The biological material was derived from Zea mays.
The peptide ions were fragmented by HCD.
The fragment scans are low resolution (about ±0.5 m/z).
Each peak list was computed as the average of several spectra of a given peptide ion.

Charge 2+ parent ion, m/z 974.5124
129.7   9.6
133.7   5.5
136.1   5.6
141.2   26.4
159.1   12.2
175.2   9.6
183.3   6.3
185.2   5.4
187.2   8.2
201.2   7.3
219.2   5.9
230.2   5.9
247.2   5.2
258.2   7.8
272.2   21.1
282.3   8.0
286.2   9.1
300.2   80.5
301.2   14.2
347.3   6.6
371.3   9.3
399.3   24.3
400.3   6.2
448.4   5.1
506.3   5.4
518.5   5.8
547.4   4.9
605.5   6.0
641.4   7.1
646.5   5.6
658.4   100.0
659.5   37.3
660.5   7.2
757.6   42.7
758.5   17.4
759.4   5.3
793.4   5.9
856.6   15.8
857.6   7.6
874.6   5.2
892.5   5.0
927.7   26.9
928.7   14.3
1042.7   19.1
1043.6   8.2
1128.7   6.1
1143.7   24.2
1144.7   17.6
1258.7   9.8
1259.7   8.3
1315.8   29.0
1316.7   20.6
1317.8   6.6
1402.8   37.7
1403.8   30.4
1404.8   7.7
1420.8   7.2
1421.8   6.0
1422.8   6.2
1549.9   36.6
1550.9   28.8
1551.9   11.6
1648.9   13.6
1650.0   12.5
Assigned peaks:
175.2 y1
347.3 y3
448.4 y4
658.4 y6
757.6 y7
856.6 y8
927.7 y9
1042.7 y10
1143.7 y11
1258.7 y12
1315.8 y13
1402.8 y14
1549.9 y15
1648.9 y16
300.2 b2
399.3 b3
258.2 y2-H2O
641.4 y6-NH3
282.3 b2-H2O
272.2 a2
371.3 a3
518.5 a4
605.5 a5
159.1 immonium W
400.3 b3 iso1
659.5 y6 iso1
758.5 y7 iso1
857.6 y8 iso1
928.7 y9 iso1
1043.6 y10 iso1
1144.7 y11 iso1
1259.7 y12 iso1
1316.7 y13 iso1
1403.8 y14 iso1
1550.9 y15 iso1
1650.0 y16 iso1
Call: IWVFSGDTDAVVPLTATR, probability 99%
Chemical formula: C89H138N22O27 | Monoisotopic mass: 1947.0102 Da | Share of listed intensity explained: 78% | Residues whose order the peaks leave open: I1-W2, P13-L14, A16-T17